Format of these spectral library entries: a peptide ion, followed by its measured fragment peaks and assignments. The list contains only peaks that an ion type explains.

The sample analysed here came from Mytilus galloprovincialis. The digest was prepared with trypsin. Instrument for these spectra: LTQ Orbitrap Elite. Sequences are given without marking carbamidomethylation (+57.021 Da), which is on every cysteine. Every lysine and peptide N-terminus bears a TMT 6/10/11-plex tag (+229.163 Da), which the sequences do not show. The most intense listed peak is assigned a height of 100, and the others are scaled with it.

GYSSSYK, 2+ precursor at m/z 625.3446
Masse 136.075 Int. 10 <Y immonium>
Masse 230.170 Int. 100 <intact tag>
Masse 259.197 Int. 7 <a1>
Masse 287.191 Int. 25 <b1>
Masse 376.275 Int. 24 <y1>
Masse 422.260 Int. 23 <a2>
Masse 450.254 Int. 16 <b2>
Masse 509.290 Int. 8 <a3>
Masse 537.285 Int. 15 <b3>
Masse 539.337 Int. 17 <y2>
Masse 683.356 Int. 14 <a5>
Masse 693.340 Int. 8 <b5-H2O>
Masse 711.350 Int. 22 <b5>
Masse 713.400 Int. 14 <y4>
Masse 800.433 Int. 13 <y5>
Masse 846.416 Int. 8 <a6>
Masse 874.410 Int. 6 <b6>
Masse 963.489 Int. 4 <y6>
Masse 1249.685 Int. 27 <precursor>
Certainty: 0.99

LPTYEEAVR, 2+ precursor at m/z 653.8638
Masse 136.075 Int. 12 <Y immonium>
Masse 175.119 Int. 22 <y1>
Masse 230.170 Int. 100 <intact tag>
Masse 315.259 Int. 25 <a1>
Masse 343.254 Int. 15 <b1>
Masse 345.224 Int. 8 <y3>
Masse 474.266 Int. 7 <y4>
Masse 491.213 Int. 9 <int. PTYE>
Masse 541.354 Int. 8 <b3>
Masse 620.255 Int. 7 <int. PTYEE>
Masse 691.292 Int. 6 <int. PTYEEA>
Masse 704.418 Int. 7 <b4>
Masse 833.459 Int. 6 <b5>
Masse 867.421 Int. 5 <y7>
Masse 962.505 Int. 6 <b6>
Masse 964.474 Int. 33 <y8>
Masse 1306.718 Int. 5 <precursor>
Certainty: 0.99

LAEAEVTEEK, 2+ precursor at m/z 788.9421
Masse 230.169 Int. 100 <intact tag>
Masse 315.258 Int. 16 <a1>
Masse 343.252 Int. 17 <b1>
Masse 376.274 Int. 16 <y1>
Masse 414.288 Int. 8 <b2>
Masse 505.315 Int. 10 <y2>
Masse 515.335 Int. 5 <a3>
Masse 543.331 Int. 11 <b3>
Masse 614.365 Int. 11 <b4>
Masse 634.357 Int. 5 <y3>
Masse 715.412 Int. 8 <a5>
Masse 735.401 Int. 12 <y4>
Masse 743.408 Int. 21 <b5>
Masse 814.480 Int. 6 <a6>
Masse 834.470 Int. 8 <y5>
Masse 842.476 Int. 6 <b6>
Masse 1034.548 Int. 8 <y7>
Certainty: 0.99